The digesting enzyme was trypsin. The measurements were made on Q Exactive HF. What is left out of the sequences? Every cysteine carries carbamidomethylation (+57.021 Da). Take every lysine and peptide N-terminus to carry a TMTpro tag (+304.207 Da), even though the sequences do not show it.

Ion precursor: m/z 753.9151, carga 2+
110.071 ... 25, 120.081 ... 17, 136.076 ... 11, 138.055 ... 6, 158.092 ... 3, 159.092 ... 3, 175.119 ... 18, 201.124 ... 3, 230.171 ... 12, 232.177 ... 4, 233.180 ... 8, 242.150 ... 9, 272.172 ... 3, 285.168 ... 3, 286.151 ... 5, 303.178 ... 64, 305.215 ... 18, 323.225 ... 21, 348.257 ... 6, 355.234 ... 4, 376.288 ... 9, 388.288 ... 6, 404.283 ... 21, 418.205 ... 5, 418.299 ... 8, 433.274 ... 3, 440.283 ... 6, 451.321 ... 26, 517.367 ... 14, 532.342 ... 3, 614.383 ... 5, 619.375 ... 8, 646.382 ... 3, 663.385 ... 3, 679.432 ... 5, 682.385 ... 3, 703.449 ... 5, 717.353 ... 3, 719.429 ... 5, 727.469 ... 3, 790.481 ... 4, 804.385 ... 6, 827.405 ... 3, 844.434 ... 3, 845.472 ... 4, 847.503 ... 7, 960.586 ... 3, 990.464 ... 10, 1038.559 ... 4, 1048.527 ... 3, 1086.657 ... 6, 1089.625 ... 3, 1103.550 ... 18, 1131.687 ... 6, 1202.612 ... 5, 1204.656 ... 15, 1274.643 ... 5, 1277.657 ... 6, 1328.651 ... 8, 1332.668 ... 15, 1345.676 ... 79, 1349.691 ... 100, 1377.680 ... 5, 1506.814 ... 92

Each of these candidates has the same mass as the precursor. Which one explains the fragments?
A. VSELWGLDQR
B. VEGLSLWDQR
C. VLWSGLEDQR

Candidate C. Counting the matched b and y ions gives 7 for A, 8 for B and 15 for C.

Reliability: confident, 99%
Interpreted peaks: 303.178 (y2+) | 404.283 (b1+) | 305.215 (intact tag) | 1103.550 (y9+) | 175.119 (y1+) | 1204.656 (b8+) | 517.367 (b2+) | 990.464 (y8+) | 376.288 (a1+) | 847.503 (b5+) | 804.385 (y7+) | 286.151 (y2-NH3+) | 703.449 (b3+) | 418.205 (y3+) | 790.481 (b4+) | 159.092 (immonium W) | 960.586 (b6+) | 1089.625 (b7+) | 158.092 (y1-NH3+) | 717.353 (y6+) | 285.168 (y2-H2O+)